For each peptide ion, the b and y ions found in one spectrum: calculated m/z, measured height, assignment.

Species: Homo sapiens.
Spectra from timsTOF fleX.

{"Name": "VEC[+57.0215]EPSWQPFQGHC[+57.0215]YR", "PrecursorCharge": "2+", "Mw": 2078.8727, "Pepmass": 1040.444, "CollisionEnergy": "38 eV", "mz": [389.149, 498.213, 635.272, 888.356, 1016.414], "height": [56, 100, 54, 13, 89], "assignment": ["b3", "y3", "y4", "b7", "b8"]}

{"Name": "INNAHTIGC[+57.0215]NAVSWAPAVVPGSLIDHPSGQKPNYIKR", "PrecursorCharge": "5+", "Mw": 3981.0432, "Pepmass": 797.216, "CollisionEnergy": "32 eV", "mz": [342.177, 548.254, 583.772, 633.306, 676.822, 712.891, 769.862, 790.457, 805.381, 826.947, 927.005, 955.516, 981.457, 1004.042, 1053.576, 1103.632, 1138.629, 1166.537, 1187.156, 1222.674, 1265.606], "height": [8, 54, 100, 86, 63, 77, 62, 74, 58, 42, 48, 46, 42, 95, 54, 8, 51, 32, 71, 35, 20], "assignment": ["b3", "b10^2", "b11^2", "b12^2", "b13^2", "y12^2", "b14^2", "y6", "b15^2", "y14^2", "y16^2", "y17^2", "b9", "y18^2", "y19^2", "y9", "y21^2", "b11", "y22^2", "y23^2", "b12"]}

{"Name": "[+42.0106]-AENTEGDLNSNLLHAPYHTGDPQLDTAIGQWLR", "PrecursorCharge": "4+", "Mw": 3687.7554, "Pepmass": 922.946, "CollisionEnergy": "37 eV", "mz": [458.188, 602.341, 659.362, 775.858, 785.405, 944.531, 1138.564], "height": [93, 58, 47, 100, 49, 36, 75], "assignment": ["b4", "y4", "y5", "b14^2", "y14^2", "y8", "y20^2"]}

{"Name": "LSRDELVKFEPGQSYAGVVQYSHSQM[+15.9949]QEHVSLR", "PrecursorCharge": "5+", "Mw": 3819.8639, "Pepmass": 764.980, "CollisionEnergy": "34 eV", "mz": [375.235, 472.251, 474.303, 508.253, 572.282, 601.294, 609.330, 611.362, 615.798, 657.856, 684.328, 686.367, 714.378, 727.844, 740.405, 750.396, 793.912, 809.376, 813.446, 868.464, 873.405, 875.444, 910.963, 922.939, 939.473, 972.473, 989.007, 1000.984, 1036.503, 1038.542, 1088.610, 1102.571, 1118.034, 1161.550, 1217.652, 1225.579, 1454.681], "height": [53, 63, 63, 44, 27, 70, 83, 30, 82, 100, 41, 43, 37, 47, 38, 80, 58, 42, 35, 19, 45, 10, 46, 73, 54, 52, 54, 62, 38, 56, 19, 59, 47, 71, 57, 8, 34], "assignment": ["y3", "b4", "y4", "y8^2", "y9^2", "b5", "b10^2", "y5", "y10^2", "b11^2", "y11^2", "b12^2", "b6", "y12^2", "y6", "b13^2", "b14^2", "y13^2", "b7", "y7", "y14^2", "b15^2", "b16^2", "y15^2", "b17^2", "y16^2", "b18^2", "y17^2", "y18^2", "b19^2", "b9", "b20^2", "y19^2", "y20^2", "b10", "y21^2", "y12"]}

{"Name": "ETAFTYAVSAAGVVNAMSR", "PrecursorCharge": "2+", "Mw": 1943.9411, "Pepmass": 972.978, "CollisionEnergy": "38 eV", "mz": [231.098, 464.229, 550.251, 578.271, 677.340, 713.314, 776.408, 784.351, 833.430, 883.420, 904.467, 975.504, 1041.489, 1062.536, 1161.604, 1232.642], "height": [55, 65, 77, 54, 49, 100, 26, 59, 42, 31, 55, 88, 67, 49, 51, 48], "assignment": ["b2", "y4", "b5", "y5", "y6", "b6", "y7", "b7", "y8", "b8", "y9", "y10", "b10", "y11", "y12", "y13"]}

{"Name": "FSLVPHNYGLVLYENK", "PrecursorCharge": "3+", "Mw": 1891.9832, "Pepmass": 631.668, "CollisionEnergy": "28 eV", "mz": [390.198, 398.211, 447.260, 553.262, 614.330, 666.346, 675.346, 723.872, 765.414, 773.407, 829.949, 873.465, 873.946, 878.498, 935.520, 1015.500, 1128.584], "height": [79, 45, 58, 11, 48, 50, 78, 68, 46, 40, 100, 33, 43, 71, 11, 8, 55], "assignment": ["y3", "b7^2", "b4", "y4", "b11^2", "y5", "y11^2", "y12^2", "y6", "y13^2", "y14^2", "y15^2", "b15^2", "y7", "y8", "b9", "b10"]}

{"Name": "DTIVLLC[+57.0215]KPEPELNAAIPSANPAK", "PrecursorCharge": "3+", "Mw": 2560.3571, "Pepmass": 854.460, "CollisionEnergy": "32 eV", "mz": [330.166, 342.687, 429.234, 429.246, 542.318, 587.315, 655.403, 684.367, 698.363, 754.905, 797.452, 811.927, 815.433, 847.445, 868.489, 882.964, 939.506, 939.526, 953.988, 1010.530, 1053.569, 1067.067, 1067.072, 1116.606, 1169.623, 1266.676, 1392.748], "height": [35, 47, 76, 42, 29, 26, 66, 100, 44, 38, 33, 16, 5, 36, 19, 39, 33, 22, 37, 23, 12, 11, 30, 28, 33, 11, 14], "assignment": ["b3", "y7^2", "b4", "y4", "b5", "y6", "b6", "y7", "b12^2", "b13^2", "y8", "b14^2", "b7", "b15^2", "y9", "b16^2", "b17^2", "y10", "y18^2", "y19^2", "y11", "b20^2", "y20^2", "y21^2", "b10", "b11", "y14"]}

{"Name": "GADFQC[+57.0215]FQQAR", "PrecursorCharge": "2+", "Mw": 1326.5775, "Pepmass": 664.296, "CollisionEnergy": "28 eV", "mz": [374.215, 391.161, 502.273, 519.220, 649.342, 679.250, 809.372, 826.319, 937.431, 1082.436, 1084.499, 1153.473, 1199.526], "height": [46, 68, 100, 80, 42, 38, 91, 94, 59, 49, 43, 15, 61], "assignment": ["y3", "b4", "y4", "b5", "y5", "b6", "y6", "b7", "y7", "b9", "y8", "b10", "y9"]}

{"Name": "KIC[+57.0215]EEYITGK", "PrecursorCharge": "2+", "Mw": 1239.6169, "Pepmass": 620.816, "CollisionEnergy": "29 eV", "mz": [581.329, 839.415, 936.450, 999.445, 1112.529], "height": [78, 100, 98, 76, 56], "assignment": ["y5", "y7", "b7", "y8", "y9"]}

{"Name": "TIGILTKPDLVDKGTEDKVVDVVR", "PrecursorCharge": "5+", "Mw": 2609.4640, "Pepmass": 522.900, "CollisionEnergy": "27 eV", "mz": [385.245, 488.283, 587.351, 608.830, 836.467, 929.541, 942.507, 1006.555, 1216.653], "height": [82, 54, 80, 100, 52, 10, 51, 43, 70], "assignment": ["b4", "y4", "y5", "y11^2", "y15^2", "y8", "y17^2", "y18^2", "y11"]}

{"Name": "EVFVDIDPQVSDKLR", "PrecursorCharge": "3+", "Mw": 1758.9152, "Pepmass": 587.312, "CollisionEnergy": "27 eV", "mz": [471.772, 529.285, 585.828, 618.357, 643.341, 692.875, 717.425, 766.409, 942.537, 1057.564], "height": [55, 63, 100, 63, 86, 30, 56, 57, 40, 37], "assignment": ["y8^2", "y9^2", "y10^2", "y5", "y11^2", "y12^2", "y6", "y13^2", "y8", "y9"]}

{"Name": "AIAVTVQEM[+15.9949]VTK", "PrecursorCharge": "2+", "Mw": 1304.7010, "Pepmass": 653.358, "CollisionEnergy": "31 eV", "mz": [355.234, 494.264, 555.350, 623.307, 751.365, 850.434, 951.482, 1050.550, 1058.555, 1121.587], "height": [49, 55, 26, 84, 76, 67, 100, 50, 54, 52], "assignment": ["b4", "y4", "b6", "y5", "y6", "y7", "y8", "y9", "b10", "y10"]}